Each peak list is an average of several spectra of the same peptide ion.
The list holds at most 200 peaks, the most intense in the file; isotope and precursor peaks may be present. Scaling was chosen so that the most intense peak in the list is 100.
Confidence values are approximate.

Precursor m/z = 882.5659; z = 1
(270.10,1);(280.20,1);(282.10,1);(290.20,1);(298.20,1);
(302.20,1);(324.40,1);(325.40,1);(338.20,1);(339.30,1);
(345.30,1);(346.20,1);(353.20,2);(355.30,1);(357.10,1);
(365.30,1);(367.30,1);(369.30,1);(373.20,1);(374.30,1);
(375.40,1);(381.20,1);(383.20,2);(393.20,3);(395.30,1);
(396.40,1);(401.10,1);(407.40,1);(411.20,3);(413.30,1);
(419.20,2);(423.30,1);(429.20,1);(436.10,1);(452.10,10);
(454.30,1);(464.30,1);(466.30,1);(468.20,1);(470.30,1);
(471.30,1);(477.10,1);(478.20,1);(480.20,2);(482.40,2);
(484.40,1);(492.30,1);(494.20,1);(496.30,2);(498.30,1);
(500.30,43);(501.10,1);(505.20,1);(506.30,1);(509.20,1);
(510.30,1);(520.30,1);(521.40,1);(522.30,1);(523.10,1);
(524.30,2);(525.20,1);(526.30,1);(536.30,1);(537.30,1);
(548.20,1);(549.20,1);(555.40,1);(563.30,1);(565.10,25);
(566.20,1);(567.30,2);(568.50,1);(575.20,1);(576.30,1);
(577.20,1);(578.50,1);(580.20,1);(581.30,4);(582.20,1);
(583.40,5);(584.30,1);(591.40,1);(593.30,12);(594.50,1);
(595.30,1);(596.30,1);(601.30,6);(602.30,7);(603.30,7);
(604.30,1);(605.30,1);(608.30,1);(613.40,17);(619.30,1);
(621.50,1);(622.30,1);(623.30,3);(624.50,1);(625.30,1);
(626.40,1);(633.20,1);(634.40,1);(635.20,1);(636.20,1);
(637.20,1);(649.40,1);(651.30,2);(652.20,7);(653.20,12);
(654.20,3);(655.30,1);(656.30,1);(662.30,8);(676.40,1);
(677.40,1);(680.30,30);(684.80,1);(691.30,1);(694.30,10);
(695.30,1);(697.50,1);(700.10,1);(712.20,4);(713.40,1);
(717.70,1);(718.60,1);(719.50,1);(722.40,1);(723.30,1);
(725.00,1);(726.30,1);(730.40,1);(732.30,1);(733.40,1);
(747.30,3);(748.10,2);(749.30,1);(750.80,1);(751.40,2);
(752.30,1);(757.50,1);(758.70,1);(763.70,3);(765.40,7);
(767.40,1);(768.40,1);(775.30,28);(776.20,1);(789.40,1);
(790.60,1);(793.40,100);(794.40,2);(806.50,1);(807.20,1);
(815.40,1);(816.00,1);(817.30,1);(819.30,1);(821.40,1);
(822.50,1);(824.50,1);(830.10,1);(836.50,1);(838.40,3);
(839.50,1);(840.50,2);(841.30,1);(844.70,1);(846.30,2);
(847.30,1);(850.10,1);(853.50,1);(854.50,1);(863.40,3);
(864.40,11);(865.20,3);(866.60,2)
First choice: AVVLPISLA, very strong
Calculated monoisotopic mass: 881.5586 Da | Matched intensity: 57% | Backbone bonds with an ion: 5 of 8
Fragment annotation:
a5: 452.10
y5: 500.30
y5 13C: 501.10
b6: 593.30
y6: 613.40
b7-H2O: 662.30
b7: 680.30
y7-H2O: 694.30
y7-H2O 13C: 695.30
b8-H2O: 775.30
b8-H2O 13C: 776.20
b8: 793.40
b8 13C: 794.40
precursor-H2O: 864.40

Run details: In terms of species, the sample is from Rattus norvegicus. Fragmentation mode: CID. Expect fragment mass errors of up to 0.5 m/z.